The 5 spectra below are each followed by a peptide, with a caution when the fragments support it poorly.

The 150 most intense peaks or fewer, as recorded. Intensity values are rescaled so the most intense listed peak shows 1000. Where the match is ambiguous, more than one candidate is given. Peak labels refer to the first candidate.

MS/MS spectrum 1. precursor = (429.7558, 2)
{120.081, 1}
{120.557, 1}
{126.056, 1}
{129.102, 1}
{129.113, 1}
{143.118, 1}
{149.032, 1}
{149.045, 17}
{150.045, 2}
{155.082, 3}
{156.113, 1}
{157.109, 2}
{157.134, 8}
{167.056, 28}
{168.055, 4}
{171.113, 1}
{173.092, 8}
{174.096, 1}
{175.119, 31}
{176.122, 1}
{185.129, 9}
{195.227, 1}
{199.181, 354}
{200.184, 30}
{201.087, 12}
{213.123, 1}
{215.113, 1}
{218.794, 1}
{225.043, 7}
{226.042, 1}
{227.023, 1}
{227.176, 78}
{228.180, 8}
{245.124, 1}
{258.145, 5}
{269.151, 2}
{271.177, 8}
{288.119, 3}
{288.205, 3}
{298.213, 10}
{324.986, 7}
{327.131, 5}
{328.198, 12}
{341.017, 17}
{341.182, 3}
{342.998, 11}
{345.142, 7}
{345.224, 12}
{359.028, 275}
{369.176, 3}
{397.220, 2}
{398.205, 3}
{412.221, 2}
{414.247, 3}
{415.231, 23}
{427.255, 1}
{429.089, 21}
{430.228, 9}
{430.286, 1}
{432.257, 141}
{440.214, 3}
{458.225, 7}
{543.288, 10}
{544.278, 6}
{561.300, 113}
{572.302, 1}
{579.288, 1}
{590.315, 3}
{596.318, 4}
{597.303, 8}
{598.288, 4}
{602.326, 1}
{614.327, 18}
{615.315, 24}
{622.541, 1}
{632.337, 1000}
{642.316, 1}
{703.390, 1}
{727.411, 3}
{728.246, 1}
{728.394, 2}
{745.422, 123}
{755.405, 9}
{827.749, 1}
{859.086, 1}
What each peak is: 175.12 y1, 288.21 y2, 345.22 y3, 432.26 y4, 561.30 y5, 632.34 y6, 745.42 y7, 227.18 b2, 298.21 b3, 427.26 b4, 157.11 y1-H2O, 271.18 y2-NH3, 328.20 y3-NH3, 414.25 y4-H2O, 415.23 y4-NH3, 543.29 y5-H2O, 544.28 y5-NH3, 614.33 y6-H2O, 615.32 y6-NH3, 727.41 y7-H2O, 728.39 y7-NH3, 199.18 a2, 143.12 GL-CO internal, 157.13 IA-CO internal, 171.11 GL internal, 173.09 AE-CO internal, 185.13 IA internal, 201.09 AE internal, 258.15 SGL internal, 288.12 AES internal, 345.14 AESG internal, 129.11 imm R, 174.10 AE-CO internal isotope, 176.12 y1 isotope, 200.18 a2 isotope, 228.18 b2 isotope
Rank 1: LIAESGLR
Confidence in the match: 0.99
Formula: C37H67N11O12

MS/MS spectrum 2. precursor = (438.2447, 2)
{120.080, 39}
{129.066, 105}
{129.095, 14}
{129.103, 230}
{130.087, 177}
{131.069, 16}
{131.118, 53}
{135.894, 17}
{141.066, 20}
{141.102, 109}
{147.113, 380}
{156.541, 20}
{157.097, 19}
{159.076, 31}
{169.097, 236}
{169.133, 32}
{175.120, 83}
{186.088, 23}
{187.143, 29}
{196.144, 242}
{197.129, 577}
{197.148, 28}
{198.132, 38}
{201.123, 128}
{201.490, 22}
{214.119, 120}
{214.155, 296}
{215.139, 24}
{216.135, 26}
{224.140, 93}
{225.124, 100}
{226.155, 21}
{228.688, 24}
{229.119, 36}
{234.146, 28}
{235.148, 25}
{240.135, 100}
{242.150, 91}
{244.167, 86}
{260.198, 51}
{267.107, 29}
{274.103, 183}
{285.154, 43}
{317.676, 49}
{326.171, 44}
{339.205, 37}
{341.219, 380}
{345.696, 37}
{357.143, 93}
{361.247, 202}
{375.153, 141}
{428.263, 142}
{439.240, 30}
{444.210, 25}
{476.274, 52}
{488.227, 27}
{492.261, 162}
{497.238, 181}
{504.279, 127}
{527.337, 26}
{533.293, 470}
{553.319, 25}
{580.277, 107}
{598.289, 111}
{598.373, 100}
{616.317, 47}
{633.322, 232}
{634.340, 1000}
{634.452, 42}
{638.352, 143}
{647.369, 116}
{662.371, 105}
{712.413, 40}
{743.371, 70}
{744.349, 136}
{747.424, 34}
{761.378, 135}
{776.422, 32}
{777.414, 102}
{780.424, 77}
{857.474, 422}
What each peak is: 147.11 y1, 260.20 y2, 361.25 y3, 476.27 y4, 533.29 y5, 634.34 y6, 317.68 y6^2+, 747.42 y7, 242.15 b2, 129.10 y1-H2O, 130.09 y1-NH3, 224.14 b2-H2O, 225.12 b2-NH3, 326.17 b3-NH3, 497.24 b5-H2O, 598.29 b6-H2O, 214.16 a2, 274.10 TGD internal, 375.15 TGDT internal
Rank 1: QITGDTIK
Confidence in the match: 0.99
Formula: C37H66N10O14

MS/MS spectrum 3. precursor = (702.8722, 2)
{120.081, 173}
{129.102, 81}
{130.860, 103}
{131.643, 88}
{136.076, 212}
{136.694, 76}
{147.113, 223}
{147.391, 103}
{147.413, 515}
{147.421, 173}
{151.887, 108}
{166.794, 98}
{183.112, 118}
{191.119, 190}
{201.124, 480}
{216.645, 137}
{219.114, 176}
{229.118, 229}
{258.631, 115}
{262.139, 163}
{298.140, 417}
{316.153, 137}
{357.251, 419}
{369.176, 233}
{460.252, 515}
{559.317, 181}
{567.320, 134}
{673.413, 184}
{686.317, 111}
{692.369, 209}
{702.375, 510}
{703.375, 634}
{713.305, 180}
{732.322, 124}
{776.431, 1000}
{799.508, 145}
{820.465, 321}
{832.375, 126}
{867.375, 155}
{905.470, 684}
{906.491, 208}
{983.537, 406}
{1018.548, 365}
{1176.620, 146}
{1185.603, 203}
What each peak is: nothing assigned
Rank 1: unassigned

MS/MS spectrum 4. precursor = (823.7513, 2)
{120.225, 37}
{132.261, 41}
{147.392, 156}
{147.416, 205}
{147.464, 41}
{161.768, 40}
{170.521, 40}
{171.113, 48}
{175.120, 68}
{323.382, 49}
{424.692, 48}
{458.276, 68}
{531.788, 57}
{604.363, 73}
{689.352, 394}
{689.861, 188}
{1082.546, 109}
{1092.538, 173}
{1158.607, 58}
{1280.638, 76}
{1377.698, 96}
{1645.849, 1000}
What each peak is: nothing assigned
Rank 1: not identified

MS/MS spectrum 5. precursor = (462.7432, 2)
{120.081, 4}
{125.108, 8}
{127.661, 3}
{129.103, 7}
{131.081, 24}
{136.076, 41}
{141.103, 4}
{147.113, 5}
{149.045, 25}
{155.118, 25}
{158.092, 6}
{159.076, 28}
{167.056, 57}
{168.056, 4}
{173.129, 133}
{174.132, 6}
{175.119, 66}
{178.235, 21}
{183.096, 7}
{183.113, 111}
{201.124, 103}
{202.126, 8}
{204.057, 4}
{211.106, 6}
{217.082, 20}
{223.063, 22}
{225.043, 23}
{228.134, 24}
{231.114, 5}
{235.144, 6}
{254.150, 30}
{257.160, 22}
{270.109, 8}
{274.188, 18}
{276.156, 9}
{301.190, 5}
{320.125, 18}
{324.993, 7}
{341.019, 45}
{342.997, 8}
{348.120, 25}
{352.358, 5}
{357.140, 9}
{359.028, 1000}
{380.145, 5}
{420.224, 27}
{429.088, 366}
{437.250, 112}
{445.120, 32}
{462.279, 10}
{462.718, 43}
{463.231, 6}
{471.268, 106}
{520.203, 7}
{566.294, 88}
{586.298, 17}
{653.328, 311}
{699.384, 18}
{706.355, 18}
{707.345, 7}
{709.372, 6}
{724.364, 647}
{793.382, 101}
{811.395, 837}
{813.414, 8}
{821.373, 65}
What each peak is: 175.12 y1, 274.19 y2, 437.25 y3, 566.29 y4, 653.33 y5, 724.36 y6, 811.40 y7, 201.12 b2, 158.09 y1-NH3, 257.16 y2-NH3, 420.22 y3-NH3, 706.36 y6-H2O, 793.38 y7-H2O, 183.11 b2-H2O, 254.15 b3-H2O, 173.13 a2, 131.08 SA-CO internal, 159.08 SA internal, 217.08 SE internal, 380.15 SEY internal, 136.08 imm Y, 174.13 a2 isotope, 202.13 b2 isotope
Rank 1: LSASEYVR
Confidence in the match: 0.99
Formula: C40H65N11O14

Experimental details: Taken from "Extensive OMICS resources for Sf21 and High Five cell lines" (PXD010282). Organisms in this study: Spodoptera frugiperda and Trichoplusia ni. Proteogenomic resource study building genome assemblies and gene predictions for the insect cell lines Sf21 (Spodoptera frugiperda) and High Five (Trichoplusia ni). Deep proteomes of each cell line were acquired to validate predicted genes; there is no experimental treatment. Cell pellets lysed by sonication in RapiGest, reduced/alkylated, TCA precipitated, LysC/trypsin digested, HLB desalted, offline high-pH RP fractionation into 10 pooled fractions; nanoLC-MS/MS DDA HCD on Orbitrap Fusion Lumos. The digest was prepared with trypsin. Fragments with a clear isotope pattern were recalculated as singly charged ions.